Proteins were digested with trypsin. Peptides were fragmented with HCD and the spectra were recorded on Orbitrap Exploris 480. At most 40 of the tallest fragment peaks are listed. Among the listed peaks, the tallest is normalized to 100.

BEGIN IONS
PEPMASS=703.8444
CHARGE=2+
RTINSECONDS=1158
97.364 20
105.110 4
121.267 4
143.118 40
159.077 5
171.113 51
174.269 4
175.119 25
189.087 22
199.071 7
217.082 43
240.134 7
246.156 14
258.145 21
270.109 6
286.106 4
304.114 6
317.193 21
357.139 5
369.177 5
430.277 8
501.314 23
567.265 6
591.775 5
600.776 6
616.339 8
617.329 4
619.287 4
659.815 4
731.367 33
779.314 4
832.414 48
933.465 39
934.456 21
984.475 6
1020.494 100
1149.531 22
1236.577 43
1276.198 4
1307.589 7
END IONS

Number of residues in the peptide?
The peptide has 14 residues.

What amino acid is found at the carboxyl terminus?
Arginine, written R.

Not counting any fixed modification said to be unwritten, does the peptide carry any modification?
Yes, this peptide has deamidation on N9.

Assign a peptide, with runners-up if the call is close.
VASESTTDN[Deamidated]AIAAR
Chance of being right: 0.99

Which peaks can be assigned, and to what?
143.118 = a2, 159.077 = internal AS, 171.113 = b2, 175.119 = y1, 189.087 = internal ST, 199.071 = internal SE-18, 217.082 = internal SE, 240.134 = b3-18, 246.156 = y2, 258.145 = b3, 304.114 = internal SES, 317.193 = y3, 369.177 = b4-18, 430.277 = y4, 501.314 = y5, 616.339 = y6, 731.367 = y7, 832.414 = y8, 933.465 = y9, 1020.494 = y10, 1149.531 = y11, 1236.577 = y12

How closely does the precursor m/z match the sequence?
We calculate m/z 703.8415, so the error is +4.1 ppm.

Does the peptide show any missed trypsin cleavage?
No site was missed.